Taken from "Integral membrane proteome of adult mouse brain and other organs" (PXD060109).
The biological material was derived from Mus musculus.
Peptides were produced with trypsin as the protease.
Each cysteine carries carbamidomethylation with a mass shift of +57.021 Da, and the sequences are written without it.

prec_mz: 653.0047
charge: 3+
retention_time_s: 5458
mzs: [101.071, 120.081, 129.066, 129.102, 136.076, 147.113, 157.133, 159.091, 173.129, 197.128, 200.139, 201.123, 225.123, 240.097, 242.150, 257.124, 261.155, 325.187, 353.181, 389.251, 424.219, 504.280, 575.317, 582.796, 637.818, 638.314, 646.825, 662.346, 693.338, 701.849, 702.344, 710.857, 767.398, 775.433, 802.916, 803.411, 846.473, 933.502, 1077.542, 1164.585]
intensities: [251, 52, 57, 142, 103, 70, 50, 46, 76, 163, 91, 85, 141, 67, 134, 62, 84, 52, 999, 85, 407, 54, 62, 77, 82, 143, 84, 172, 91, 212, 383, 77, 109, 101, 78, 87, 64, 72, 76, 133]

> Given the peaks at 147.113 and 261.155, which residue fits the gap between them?
Delta = 114.042; match: asparagine (N) (residue mass 114.043).

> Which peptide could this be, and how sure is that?
(pyro)-QLQALQQSGSSALSADKNK
Chance of being right: 99%

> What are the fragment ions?
101.071 imm Q | 129.102 y1-H2O | 147.113 y1 | 173.129 LS-CO internal | 197.128 a2 | 201.123 LS internal | 225.123 b2 | 242.150 LQ internal | 257.124 QQ internal | 261.155 y2 | 325.187 a3 | 353.181 b3 | 389.251 y3 | 424.219 b4 | 504.280 y4 | 575.317 y5 | 582.796 y12++ | 637.818 y13-H2O++ | 638.314 y13-NH3++ | 646.825 y13++ | 662.346 y6 | 701.849 y14-H2O++ | 702.344 y14-NH3++ | 710.857 y14++ | 767.398 y15++ | 775.433 y7 | 802.916 y16++ | 803.411 y16++ isotope | 846.473 y8 | 933.502 y9 | 1164.585 y12

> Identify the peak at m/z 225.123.
The peak at m/z 225.123 comes from b2, that is, the first 2 residues (QL), charge 1+.

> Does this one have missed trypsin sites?
Missed cleavages: 1; C-terminal to K17.